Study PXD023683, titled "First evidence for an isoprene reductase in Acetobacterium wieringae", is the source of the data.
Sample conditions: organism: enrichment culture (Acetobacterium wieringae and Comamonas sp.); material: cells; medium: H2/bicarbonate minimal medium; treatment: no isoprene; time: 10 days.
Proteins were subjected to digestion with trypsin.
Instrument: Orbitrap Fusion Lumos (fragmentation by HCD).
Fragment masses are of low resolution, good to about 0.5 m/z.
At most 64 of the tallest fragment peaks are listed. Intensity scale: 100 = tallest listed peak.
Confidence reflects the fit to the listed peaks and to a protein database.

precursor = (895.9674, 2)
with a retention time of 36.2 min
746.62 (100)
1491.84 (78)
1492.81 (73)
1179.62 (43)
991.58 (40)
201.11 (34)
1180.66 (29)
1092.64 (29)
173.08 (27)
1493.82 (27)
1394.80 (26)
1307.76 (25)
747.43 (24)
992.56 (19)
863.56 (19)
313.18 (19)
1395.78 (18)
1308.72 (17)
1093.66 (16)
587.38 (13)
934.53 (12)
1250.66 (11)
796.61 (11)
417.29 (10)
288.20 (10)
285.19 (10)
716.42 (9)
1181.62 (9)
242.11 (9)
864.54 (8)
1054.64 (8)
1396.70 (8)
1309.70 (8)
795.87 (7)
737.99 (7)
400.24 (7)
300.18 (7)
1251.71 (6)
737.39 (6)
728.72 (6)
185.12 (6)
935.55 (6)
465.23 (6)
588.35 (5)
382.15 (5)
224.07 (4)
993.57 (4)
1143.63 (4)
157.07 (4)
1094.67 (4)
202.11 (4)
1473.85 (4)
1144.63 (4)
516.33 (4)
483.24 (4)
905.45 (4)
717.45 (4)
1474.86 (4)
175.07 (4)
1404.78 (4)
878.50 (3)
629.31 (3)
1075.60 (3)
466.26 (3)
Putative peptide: SIVPSGASTGAFEAVELR
Conf.: 0.99
Monoisotopic mass: 1789.9210 Da
Mass error: -0.4 ppm
Explained intensity: 78%
Bond coverage: 16 of 17
Measured neutral mass: 1789.920 Da
Stretches of unproven order: S1-I2
Peak labels: 157.07 = y_1-18 | 173.08 = a_2 | 175.07 = y_1 | 201.11 = b_2 | 288.20 = y_2 | 300.18 = b_3 | 400.24 = y_3-17 | 417.29 = y_3 | 516.33 = y_4 | 587.38 = y_5 | 588.35 = y_5 13C | 716.42 = y_6 | 717.45 = y_6 13C | 737.39 = y_15-18^2 | 746.62 = y_15^2 | 795.87 = y_16^2 | 863.56 = y_7 | 864.54 = y_7 13C | 934.53 = y_8 | 935.55 = y_8 13C | 991.58 = y_9 | 992.56 = y_9 13C | 1092.64 = y_10 | 1093.66 = y_10 13C | 1179.62 = y_11 | 1180.66 = y_11 13C | 1250.66 = y_12 | 1251.71 = y_12 13C | 1307.76 = y_13 | 1308.72 = y_13 13C | 1394.80 = y_14 | 1395.78 = y_14 13C | 1473.85 = y_15-18 | 1474.86 = y_15-18 13C | 1491.84 = y_15 | 1492.81 = y_15 13C